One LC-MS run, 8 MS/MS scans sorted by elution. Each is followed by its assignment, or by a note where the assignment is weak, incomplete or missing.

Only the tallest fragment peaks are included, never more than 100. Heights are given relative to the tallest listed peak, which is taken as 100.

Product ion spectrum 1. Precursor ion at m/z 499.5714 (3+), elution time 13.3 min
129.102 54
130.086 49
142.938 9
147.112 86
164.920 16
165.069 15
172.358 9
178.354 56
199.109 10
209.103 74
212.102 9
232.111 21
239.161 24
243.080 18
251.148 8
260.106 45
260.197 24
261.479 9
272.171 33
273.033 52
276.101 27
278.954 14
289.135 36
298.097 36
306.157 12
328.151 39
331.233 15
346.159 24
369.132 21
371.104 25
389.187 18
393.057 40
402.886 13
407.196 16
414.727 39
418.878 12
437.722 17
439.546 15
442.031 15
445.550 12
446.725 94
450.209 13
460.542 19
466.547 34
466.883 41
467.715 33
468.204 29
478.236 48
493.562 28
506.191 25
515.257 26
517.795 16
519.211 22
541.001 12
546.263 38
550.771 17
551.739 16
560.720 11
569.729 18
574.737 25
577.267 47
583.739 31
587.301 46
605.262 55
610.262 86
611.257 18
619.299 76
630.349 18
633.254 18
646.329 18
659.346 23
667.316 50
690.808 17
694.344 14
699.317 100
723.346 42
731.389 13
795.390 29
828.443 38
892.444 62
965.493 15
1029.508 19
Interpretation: VC[+57.0215]HAHPTM[+15.9949]SEALK
P(correct): 50%
Other possibilities: VC[+57.0215]HAHPTM[+15.9949]SEAIK (prob. 50%)
Fragment ions for the first candidate: y1 (147.112), y2 (260.197), y3 (331.233), y6 (694.344), y7 (795.390), y8 (892.444), y8++ (446.725), y9 (1029.508), y9++ (515.257), y10++ (550.771), y11++ (619.299), y12++ (699.317), y12+++ (466.547), b2 (260.106), b4 (468.204), b5 (605.262), b10++ (583.739), y1-H2O (129.102), y1-NH3 (130.086), y6-CH4SO (630.349), y7-CH4SO (731.389), y8-CH4SO (828.443), y8-CH4SO++ (414.727), y8-H2O++ (437.722), y11-CH4SO++ (587.301), y12-CH4SO++ (667.316), y12-NH3++ (690.808), b10-H2O++ (574.737), a2 (232.111), a5 (577.267), parent-CH4SO+++ (478.236), parent-H2O+++ (493.562), PT internal (199.109), HA internal (209.103), C[+57.0215]H internal (298.097), AHP internal (306.157), HAH internal (346.159), C[+57.0215]HA internal (369.132), C[+57.0215]HAH internal (506.191), PTM[+15.9949]SEA internal (633.254), y12+++ iso1 (466.883)

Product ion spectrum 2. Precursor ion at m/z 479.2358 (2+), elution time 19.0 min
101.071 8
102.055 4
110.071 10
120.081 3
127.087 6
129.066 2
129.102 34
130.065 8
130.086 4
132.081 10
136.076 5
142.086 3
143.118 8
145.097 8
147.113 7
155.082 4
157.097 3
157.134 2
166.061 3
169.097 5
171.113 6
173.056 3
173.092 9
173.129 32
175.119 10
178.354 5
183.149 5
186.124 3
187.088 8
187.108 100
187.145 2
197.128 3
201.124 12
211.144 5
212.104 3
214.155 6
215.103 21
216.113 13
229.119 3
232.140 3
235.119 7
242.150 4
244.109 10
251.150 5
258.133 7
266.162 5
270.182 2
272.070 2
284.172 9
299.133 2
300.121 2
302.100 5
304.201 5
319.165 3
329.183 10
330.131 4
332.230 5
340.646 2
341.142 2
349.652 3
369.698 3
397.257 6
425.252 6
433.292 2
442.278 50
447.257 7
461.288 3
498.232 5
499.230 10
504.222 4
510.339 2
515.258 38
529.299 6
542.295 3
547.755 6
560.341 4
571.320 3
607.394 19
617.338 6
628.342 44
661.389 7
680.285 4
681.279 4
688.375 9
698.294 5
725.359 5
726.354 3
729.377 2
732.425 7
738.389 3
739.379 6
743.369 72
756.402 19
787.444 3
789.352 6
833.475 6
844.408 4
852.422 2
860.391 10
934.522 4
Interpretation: DVDGEPLGR
P(correct): 99%
Other possibilities: n/a
Fragment ions: y1 (175.119), y2 (232.140), y4 (442.278), y5 (571.320), y6 (628.342), y7 (743.369), b2 (215.103), b3 (330.131), y4-NH3 (425.252), y7-H2O (725.359), a2 (187.108), DGE internal (302.100), Imm-E (102.055)
Looks chimeric with: GWTASTTATIDGKK (3+, m/z 479.58): y1 (147.113), b2 (244.109), y3 (332.230), y4 (447.257), y5 (560.341), y6 (661.389), y7 (732.425), y8 (833.475), y9 (934.522)

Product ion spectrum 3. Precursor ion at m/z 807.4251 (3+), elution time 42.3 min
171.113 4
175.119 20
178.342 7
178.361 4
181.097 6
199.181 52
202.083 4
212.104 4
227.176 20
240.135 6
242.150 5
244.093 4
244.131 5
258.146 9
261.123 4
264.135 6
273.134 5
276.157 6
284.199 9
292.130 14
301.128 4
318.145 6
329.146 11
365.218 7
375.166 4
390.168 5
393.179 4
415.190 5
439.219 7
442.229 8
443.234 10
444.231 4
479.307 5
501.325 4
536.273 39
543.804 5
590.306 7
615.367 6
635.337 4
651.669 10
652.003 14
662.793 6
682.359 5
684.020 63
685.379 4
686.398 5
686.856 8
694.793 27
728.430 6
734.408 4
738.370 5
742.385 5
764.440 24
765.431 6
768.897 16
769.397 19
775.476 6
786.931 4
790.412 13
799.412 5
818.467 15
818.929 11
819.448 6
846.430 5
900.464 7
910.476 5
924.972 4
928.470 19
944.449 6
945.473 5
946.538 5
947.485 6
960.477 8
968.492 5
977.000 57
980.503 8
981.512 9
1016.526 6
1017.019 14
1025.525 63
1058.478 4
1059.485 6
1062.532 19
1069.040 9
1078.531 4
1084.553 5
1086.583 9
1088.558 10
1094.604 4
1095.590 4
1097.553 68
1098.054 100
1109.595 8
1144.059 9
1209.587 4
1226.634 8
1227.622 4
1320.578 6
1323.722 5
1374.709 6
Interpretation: LIGSPPGYVGYTEGGQLTEAVRR
P(correct): 90%
Other possibilities: n/a
Fragment ions: y1 (175.119), y4 (501.325), y10++ (543.804), y14++ (768.897), y17++ (928.470), y18++ (977.000), y19++ (1025.525), y20++ (1069.040), y21++ (1097.553), b2 (227.176), b3 (284.199), y18-NH3++ (968.492), y19-H2O++ (1016.526), y19-NH3++ (1017.019), y21-H2O++ (1088.558), a2 (199.181), IGS-H2O internal (240.135), EGG internal (244.093), IGS internal (258.146), PGY internal (318.145), y14++ iso1 (769.397), y21++ iso1 (1098.054)

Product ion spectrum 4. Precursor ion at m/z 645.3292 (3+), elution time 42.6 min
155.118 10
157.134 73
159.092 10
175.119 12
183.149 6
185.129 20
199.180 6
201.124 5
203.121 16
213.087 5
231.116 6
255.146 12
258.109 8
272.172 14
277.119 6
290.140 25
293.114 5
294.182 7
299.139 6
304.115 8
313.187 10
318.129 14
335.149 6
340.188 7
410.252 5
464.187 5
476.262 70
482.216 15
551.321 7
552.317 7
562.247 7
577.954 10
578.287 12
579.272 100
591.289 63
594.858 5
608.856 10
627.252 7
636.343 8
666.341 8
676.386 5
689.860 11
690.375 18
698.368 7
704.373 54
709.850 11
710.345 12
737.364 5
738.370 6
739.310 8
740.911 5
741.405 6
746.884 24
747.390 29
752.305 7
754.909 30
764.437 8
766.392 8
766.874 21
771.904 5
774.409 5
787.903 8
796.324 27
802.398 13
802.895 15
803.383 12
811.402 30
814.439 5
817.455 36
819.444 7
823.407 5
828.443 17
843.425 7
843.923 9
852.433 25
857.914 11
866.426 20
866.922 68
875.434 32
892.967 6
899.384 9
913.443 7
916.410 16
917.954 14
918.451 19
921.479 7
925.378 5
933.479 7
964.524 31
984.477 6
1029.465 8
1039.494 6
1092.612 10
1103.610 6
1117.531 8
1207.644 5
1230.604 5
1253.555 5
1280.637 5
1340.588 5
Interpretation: AIQENGNDKFLIDGFPR
P(correct): 99%
Other possibilities: n/a
Fragment ions: y1 (175.119), y2 (272.172), y4 (476.262), y5 (591.289), y6 (704.373), y7 (817.455), y8 (964.524), y9 (1092.612), y10 (1207.644), y12++ (689.860), y13++ (746.884), y14++ (811.402), y15++ (875.434), b2 (185.129), b3 (313.187), b10 (1117.531), b11 (1230.604), y2-NH3 (255.146), y13-NH3++ (738.370), y14-H2O++ (802.398), y14-NH3++ (802.895), y15-H2O++ (866.426), y15-NH3++ (866.922), a2 (157.134), QE internal (258.109), y13++ iso1 (747.390)
Looks chimeric with: VGPRPEKPIEIYEFEGC[+57.0215]PFC[+57.0215]R (4+, m/z 645.81): y2 (335.149), b4 (410.252), y3 (482.216), y4 (579.272), b6 (636.343), b7 (764.437), y6 (796.324)

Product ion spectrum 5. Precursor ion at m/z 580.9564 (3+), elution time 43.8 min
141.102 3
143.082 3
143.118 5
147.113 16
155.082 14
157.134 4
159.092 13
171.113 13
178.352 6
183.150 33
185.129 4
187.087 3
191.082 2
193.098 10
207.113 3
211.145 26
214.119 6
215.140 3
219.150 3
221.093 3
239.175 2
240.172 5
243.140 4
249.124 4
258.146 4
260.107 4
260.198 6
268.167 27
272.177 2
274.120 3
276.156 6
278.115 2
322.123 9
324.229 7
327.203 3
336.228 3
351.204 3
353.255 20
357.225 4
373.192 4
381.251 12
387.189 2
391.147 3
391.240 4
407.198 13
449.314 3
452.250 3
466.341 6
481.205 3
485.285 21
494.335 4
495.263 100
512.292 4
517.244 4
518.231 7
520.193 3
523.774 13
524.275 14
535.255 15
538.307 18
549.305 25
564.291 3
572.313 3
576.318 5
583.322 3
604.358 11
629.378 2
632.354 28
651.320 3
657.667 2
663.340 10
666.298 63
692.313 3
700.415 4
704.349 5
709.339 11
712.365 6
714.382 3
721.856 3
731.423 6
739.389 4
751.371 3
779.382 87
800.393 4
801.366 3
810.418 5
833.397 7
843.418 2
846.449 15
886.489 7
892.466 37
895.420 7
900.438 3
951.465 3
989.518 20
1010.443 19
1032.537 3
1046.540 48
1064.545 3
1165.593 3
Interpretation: RTVQFVDWC[+57.0215]PTGFK
P(correct): 99%
Other possibilities: n/a
Fragment ions: y1 (147.113), y3 (351.204), y4 (452.250), y5 (549.305), y6 (709.339), y7 (895.420), y8 (1010.443), b3 (357.225), b4 (485.285), b5 (632.354), b6 (731.423), b7 (846.449), b8 (1032.537), y6-NH3 (692.313), a5 (604.358), Imm-W (159.092)
Looks chimeric with: IGPLLMQMEK (2+, m/z 580.32): b2 (171.113), b3 (268.167), y2 (276.156), b4 (381.251), y3 (407.198), b5 (494.335), y4 (535.255), y5 (666.298), y6 (779.382), y7 (892.466), y8 (989.518), y9 (1046.540)

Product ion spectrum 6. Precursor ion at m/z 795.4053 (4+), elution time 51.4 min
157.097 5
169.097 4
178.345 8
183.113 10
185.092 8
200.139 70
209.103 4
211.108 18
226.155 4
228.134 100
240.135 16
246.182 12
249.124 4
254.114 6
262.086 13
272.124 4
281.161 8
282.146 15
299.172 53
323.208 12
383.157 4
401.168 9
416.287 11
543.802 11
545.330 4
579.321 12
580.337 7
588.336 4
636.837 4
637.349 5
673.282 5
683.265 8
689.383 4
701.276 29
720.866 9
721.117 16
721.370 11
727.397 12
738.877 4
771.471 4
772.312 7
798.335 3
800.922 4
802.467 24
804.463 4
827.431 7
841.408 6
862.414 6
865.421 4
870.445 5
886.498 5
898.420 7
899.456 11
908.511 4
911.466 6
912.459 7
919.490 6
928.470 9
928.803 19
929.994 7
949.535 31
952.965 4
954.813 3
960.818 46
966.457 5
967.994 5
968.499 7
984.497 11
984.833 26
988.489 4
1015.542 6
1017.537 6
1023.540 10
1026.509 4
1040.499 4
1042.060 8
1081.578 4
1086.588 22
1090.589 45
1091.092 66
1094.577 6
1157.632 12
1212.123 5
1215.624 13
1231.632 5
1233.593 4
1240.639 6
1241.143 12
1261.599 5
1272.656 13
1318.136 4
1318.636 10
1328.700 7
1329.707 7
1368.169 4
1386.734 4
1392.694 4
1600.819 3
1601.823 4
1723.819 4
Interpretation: NLAPSSEGGGEPPKGSLGSAIDAHFGSLEGLVK
P(correct): 99%
Other possibilities: n/a
Fragment ions: y2 (246.182), y4 (416.287), y5 (545.330), y8 (802.467), y9 (949.535), y10 (1086.588), y10++ (543.802), y11 (1157.632), y11++ (579.321), y12 (1272.656), y12++ (636.837), y16++ (800.922), y21++ (1042.060), y22++ (1090.589), y22+++ (727.397), y25++ (1212.123), y26++ (1240.639), y26+++ (827.431), y27+++ (870.445), y28+++ (899.456), y29+++ (928.470), y30+++ (960.818), y30++++ (720.866), y31+++ (984.497), b2 (228.134), b3 (299.172), y22-H2O++ (1081.578), y26-H2O++ (1231.632), b2-NH3 (211.108), b3-H2O (281.161), b3-NH3 (282.146), a2 (200.139), PS-CO internal (157.097), AP internal (169.097), PS internal (185.092), AH internal (209.103), PK internal (226.155), PSS-H2O internal (254.114), PSS internal (272.124), PPK internal (323.208), PSSE internal (401.168), y30++++ iso1 (721.117), y30++++ iso2 (721.370), y29+++ iso1 (928.803), y31+++ iso1 (984.833), y22++ iso1 (1091.092), y26++ iso1 (1241.143)
Looks chimeric with: TC[+57.0215]IEAEDAVVDVLR (2+, m/z 795.40): b2 (262.086), y7 (771.471), y8 (886.498), y9 (1015.542), y11 (1215.624), y12 (1328.700)

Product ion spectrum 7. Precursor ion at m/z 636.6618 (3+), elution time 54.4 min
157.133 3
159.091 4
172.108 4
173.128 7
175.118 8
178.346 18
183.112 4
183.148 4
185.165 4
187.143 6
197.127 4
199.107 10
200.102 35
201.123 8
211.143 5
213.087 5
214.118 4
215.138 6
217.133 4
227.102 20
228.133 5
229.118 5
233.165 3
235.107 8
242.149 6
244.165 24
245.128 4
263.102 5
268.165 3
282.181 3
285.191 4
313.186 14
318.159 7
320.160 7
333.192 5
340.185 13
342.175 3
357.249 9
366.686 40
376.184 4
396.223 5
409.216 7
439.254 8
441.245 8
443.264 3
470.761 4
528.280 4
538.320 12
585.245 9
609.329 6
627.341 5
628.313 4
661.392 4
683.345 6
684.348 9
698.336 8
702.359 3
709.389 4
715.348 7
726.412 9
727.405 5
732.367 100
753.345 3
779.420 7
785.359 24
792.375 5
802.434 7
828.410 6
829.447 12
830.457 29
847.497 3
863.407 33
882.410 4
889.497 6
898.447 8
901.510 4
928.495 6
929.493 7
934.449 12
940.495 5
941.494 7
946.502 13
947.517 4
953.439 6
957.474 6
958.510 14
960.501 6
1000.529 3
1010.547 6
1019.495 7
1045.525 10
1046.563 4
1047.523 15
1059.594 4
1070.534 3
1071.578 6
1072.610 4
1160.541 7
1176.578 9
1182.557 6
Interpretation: AGVNVSVVYGVMPPEAYR
P(correct): 99%
Other possibilities: n/a
Fragment ions: y1 (175.118), y3 (409.216), y5++ (318.159), y6 (732.367), y6++ (366.686), y7 (863.407), y9 (1019.495), y10 (1182.557), b3 (228.133), b4 (342.175), b5 (441.245), b6 (528.280), b7 (627.341), b8 (726.412), b10 (946.502), y6-NH3 (715.348), b7-H2O (609.329), b8-NH3 (709.389), b10-H2O (928.495), VNV internal (313.186), VYG internal (320.160)

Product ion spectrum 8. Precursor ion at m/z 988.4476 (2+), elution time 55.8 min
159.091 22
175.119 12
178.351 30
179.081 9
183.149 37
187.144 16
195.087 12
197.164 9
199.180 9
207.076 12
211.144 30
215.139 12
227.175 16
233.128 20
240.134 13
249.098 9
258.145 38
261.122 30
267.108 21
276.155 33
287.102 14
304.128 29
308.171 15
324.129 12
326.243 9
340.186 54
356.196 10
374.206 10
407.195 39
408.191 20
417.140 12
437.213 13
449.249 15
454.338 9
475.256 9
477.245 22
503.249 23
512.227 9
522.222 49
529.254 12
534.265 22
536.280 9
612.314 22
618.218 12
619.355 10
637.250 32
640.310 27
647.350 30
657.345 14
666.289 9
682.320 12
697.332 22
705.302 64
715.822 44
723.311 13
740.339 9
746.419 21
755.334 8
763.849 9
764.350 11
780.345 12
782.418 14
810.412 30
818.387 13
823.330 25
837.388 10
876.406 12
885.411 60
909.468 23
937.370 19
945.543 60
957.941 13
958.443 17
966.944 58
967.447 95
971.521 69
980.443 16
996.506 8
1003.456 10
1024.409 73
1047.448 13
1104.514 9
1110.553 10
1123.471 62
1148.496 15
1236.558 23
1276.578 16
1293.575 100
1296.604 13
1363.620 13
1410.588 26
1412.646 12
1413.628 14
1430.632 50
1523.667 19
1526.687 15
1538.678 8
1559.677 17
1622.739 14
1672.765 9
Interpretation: YPIEHGIVNNW[+15.9949]DDMEK
P(correct): 99%
Other possibilities: n/a
Fragment ions: y2 (276.155), y3 (407.195), y4 (522.222), y5 (637.250), b2 (261.122), b3 (374.206), b4 (503.249), b5 (640.310), b6 (697.332), b7 (810.412), y2-H2O (258.145), b3-H2O (356.196), a2 (233.128), a4 (475.256), a5 (612.314), a7 (782.418), Imm-W (159.091)

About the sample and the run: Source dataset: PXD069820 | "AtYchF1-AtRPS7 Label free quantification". Species of origin: Arabidopsis thaliana. Label-free proteomics of Arabidopsis seedlings overexpressing AtYchF1 or AtRPS7 in their respective knockdown mutant backgrounds. Lines expressing interaction-deficient mutant forms are included to assess the functional significance of the YchF1–RPS7 interaction, with Columbia wild type as a control. Recorded for this sample: material: whole seedlings; time: 11 days old. Digestion of the proteins employed trypsin. Instrument: Orbitrap Fusion Lumos; fragmentation: HCD.